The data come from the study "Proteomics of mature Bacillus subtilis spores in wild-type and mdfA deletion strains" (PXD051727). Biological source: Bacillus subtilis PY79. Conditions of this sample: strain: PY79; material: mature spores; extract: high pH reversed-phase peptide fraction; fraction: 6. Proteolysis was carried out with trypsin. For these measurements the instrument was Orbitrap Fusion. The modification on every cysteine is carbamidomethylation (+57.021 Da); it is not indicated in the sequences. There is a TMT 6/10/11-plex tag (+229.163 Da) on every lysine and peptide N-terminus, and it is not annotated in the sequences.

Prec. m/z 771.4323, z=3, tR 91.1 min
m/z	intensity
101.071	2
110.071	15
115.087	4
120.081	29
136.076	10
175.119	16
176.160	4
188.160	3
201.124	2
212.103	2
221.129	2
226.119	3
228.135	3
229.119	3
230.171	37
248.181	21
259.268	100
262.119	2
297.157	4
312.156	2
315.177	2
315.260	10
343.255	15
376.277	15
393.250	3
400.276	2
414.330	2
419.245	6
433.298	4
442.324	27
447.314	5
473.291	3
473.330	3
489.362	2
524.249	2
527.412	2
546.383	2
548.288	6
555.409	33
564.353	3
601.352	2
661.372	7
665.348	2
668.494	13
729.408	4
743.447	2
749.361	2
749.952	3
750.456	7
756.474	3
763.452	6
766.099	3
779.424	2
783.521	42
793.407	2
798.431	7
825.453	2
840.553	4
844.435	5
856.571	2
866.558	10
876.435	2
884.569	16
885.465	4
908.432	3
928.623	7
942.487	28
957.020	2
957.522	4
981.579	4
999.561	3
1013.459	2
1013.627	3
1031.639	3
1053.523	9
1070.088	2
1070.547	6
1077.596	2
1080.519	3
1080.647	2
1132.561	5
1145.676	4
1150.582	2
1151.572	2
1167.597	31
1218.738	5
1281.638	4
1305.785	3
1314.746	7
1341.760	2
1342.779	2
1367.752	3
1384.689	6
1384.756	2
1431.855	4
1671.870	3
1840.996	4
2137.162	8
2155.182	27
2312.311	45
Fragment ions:
101.071	Q immonium
110.071	H immonium
120.081	F immonium
175.119	y1
201.124	int LD-CO
212.103	int NP
226.119	int PQ
229.119	int LD
230.171	cleaved tag
262.119	int FN
315.260	a1
343.255	b1
414.330	a2
419.245	y3
442.324	b2
527.412	a3
548.288	y4
555.409	b3
661.372	y5
668.494	b4
783.521	b5
798.431	y6
856.571	a6
866.558	b6-H2O
884.569	b6
885.465	y7
942.487	y8
1013.627	b7-H2O
1031.639	b7
1053.523	y9-NH3
1070.547	y9
1145.676	b8
1167.597	y10
1281.638	y11
Top hit: IVILDTFNPQGSHLEIMR
Confidence in the match: fairly high
Could also be: nothing close
Calculated mass: 2311.2561 Da
Share of listed intensity explained: 49%
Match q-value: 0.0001
Protein: Uncharacterized protein YxbB (yxbB, P46326)
Taxon: Bacillus subtilis
Order not shown by the fragments: I16-M17